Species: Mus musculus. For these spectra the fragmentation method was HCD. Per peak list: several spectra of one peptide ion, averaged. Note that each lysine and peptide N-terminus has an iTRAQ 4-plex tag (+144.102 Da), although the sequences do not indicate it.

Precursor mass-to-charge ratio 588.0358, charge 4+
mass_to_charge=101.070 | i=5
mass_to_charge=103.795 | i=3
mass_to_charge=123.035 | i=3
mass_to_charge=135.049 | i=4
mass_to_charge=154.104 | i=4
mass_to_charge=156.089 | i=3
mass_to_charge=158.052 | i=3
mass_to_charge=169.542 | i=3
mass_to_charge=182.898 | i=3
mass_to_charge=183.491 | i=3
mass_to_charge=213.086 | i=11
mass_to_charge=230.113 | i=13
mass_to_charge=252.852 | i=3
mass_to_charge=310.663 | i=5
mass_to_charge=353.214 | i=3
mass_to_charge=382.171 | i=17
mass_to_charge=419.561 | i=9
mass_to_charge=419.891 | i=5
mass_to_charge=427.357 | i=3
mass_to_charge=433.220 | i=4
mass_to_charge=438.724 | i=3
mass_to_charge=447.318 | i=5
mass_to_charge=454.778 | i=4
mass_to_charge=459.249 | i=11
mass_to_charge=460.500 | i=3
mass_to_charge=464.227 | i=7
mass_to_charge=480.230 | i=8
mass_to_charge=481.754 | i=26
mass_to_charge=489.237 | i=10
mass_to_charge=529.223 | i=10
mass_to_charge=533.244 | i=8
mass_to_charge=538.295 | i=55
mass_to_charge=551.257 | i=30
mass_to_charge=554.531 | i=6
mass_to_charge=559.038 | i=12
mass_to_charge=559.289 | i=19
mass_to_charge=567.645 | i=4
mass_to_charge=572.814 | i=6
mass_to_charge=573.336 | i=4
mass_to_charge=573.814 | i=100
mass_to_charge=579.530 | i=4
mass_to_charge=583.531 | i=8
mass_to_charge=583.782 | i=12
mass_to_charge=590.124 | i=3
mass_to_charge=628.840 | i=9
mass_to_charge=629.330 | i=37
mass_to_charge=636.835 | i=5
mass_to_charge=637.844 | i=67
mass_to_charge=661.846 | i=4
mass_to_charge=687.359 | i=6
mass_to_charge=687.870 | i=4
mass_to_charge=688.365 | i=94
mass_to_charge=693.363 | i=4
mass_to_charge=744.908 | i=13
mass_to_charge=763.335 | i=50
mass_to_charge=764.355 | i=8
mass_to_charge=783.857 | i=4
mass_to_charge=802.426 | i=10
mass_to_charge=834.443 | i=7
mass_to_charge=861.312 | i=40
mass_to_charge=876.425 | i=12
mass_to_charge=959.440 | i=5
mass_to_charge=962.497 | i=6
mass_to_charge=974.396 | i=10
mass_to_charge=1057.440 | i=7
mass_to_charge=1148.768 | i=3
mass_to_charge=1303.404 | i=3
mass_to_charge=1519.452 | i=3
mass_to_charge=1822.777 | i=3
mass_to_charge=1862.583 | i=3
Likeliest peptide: S(+79.97)YSSPDITQALQEEEKR
Match confidence: toss-up
Other contenders: SYSS(+79.97)PDITQALQEEEKR (long shot); SYS(+79.97)SPDITQALQEEEKR (long shot)
From protein: Ubiquitin carboxyl-terminal hydrolase 8 (Usp8, Q80U87); Location: 678-694; Organism: Mus musculus
Peak annotations for the first candidate: 101.070 = Q immonium, 213.086 = internal PD, 230.113 = internal TQ, 447.318 = y2, 459.249 = y10³⁺, 464.227 = b3-H3PO4, 481.754 = y6²⁺, 538.295 = y7²⁺, 551.257 = b4-H3PO4, 573.814 = y8²⁺, 583.531 = p-H2O⁴⁺, 583.782 = p-NH3⁴⁺, 628.840 = y9-H2O²⁺, 629.330 = y9-NH3²⁺, 637.844 = y9²⁺, 688.365 = y10²⁺, 744.908 = y11²⁺, 763.335 = b6-H3PO4, 802.426 = y12²⁺, 834.443 = y5, 861.312 = b6, 876.425 = b7-H3PO4, 962.497 = y6, 974.396 = b7, 1057.440 = b8-H2O